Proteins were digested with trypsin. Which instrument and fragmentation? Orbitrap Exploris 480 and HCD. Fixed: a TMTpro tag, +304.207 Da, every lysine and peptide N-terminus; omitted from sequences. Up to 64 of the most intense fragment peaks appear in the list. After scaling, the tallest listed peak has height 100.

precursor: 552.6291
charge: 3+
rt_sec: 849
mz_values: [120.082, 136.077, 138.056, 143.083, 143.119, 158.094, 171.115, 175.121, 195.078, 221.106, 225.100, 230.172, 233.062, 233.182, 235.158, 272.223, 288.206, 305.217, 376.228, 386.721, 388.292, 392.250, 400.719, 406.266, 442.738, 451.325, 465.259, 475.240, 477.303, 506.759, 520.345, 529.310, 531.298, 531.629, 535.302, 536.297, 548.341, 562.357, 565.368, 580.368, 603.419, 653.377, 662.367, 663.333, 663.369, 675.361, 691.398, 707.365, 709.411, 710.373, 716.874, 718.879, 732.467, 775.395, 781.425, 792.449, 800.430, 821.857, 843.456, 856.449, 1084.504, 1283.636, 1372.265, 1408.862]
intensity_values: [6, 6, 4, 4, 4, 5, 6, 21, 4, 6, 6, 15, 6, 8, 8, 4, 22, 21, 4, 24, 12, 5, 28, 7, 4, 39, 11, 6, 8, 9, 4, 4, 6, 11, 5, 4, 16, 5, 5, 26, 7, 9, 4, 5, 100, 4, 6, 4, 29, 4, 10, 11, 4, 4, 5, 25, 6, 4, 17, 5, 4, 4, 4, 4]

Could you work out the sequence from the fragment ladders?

For precursor m/z 552.6291 and charge 3+: neutral mass 1654.865 Da.

For the y series, read from the C-terminus and start from water plus a proton (19.018):
y1 451.325: +432.307 = K(+304.21)
y2 580.368: +129.043 = E
y3 709.411: +129.043 = E
y4 856.449: +147.038 = M(+15.99)
Last y ion to MH+: 799.42 = a gap of unknown composition

b series, reading in from the N-terminus, initial value a proton (1.007):
b1 406.266: +405.259 = T with the terminal +304.21
b2 477.303: +71.037 = A
b3 548.341: +71.038 = A
b4 663.369: +115.028 = D
b5 800.430: +137.061 = H

Peptide match TAADHM(ox)EEK; calc. mass 1654.848 Da.

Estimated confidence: 0.99
Ion assignments: b(4) at 663.369, y(1) at 451.325, y(3) at 709.411, b(5)(2+) at 400.719, y(2) at 580.368, y(4)-CH4SO at 792.449, tag ion at 305.217, b(3) at 548.341, precursor-CH4SO(3+) 13C at 531.629, b(2) at 477.303, b(1) at 406.266, b(5) at 800.430, precursor-CH4SO(3+) at 531.298, y(3)-H2O at 691.398, y(4) at 856.449, y(2)-H2O at 562.357, int. AA at 143.083, a(3) at 520.345